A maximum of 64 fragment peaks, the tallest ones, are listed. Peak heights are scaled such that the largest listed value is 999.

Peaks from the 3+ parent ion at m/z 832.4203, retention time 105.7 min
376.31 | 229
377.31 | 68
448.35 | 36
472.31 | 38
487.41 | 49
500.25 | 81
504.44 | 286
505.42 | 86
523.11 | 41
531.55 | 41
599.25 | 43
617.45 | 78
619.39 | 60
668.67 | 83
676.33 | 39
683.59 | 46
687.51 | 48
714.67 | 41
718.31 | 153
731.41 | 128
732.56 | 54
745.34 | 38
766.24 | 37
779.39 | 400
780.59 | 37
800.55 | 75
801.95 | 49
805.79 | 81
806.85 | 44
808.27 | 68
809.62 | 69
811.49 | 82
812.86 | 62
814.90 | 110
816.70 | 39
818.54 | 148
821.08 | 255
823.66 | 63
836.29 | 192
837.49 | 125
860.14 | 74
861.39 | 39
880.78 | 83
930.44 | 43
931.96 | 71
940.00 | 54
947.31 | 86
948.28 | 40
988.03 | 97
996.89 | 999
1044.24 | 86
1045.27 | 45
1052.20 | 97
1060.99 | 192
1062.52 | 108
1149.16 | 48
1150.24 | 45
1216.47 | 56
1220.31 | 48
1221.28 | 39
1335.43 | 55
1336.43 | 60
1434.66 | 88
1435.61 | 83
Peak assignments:
| m/z | ion |
|---|---|
| 376.31 | y1 +K(tmt) |
| 504.44 | y2 +Q |
| 617.45 | y3 +L |
| 731.41 | y4 +N |
| 947.31 | y6 +SE |
| 472.31 | b2 +(tmt)-EL |
| 619.39 | b3 +F |
| 676.33 | b4 +G |
| 836.29 | b5 +C(cam) |
| 1335.43 | b10 |
| 668.67 | b10^2+ |
| 1434.66 | b11 +V |
| 718.31 | b11^2+ |
| 818.54 | b13^2+ +NS |
| 940.00 | b15^2+ +EN |
| 996.89 | b16^2+ +L |
| 377.31 | y1 isotope |
| 505.42 | y2 isotope |
| 732.56 | y4 isotope |
| 837.49 | b5 isotope |
| 948.28 | y6 isotope |
| 1435.61 | b11 isotope |
Peptide call: (tmt)-ELFGC(cam)PSEADVNSENLQK(tmt)
Conf.: 0.99
Modifications: a TMT 6/10/11-plex tag on the N-terminus, carbamidomethylation on C5 and a TMT 6/10/11-plex tag on K18; Molecular formula: C101[13C]8H173N25[15N]2O37S; Backbone bonds with an ion: 12 of 17; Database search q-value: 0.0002; Protein match: Xylosyl- and glucuronyltransferase LARGE1 (LARGE1, O95461); Residues: 415-432; Measured neutral mass: 2494.239 Da; Order not fixed by the main ion series: E1-L2, P6-D10

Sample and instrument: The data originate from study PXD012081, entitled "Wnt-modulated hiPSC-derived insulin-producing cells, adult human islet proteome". Species of origin: Homo sapiens. The study tests whether modulating Wnt signalling (WNT3A, WNT4, WNT5A, WNT5B, WNT5A plus WNT5B, or the tankyrase inhibitor G007-LK) helps hiPSC-derived stage 7 insulin-producing cells mature toward adult human islets. Cells from three hiPSC lines at stages S6, S7 day 7, S7 day 14 and Wnt-modulated S7 cells, together with pooled adult human islets, were compared by TMT 11-plex global proteomics. Each LC-MS run is one basic-pH fraction of a multiplexed pool, so each run holds all conditions. Sample conditions: run type: fraction series; material: hiPSC-derived pancreatic endocrine cells and adult pancreatic islets (mixed in TMT pool); extract: basic pH reversed-phase peptide fraction. Cleavage enzyme: trypsin. Setup: Orbitrap Fusion, CID. Low-resolution MS/MS; allow 0.5 m/z on fragment masses.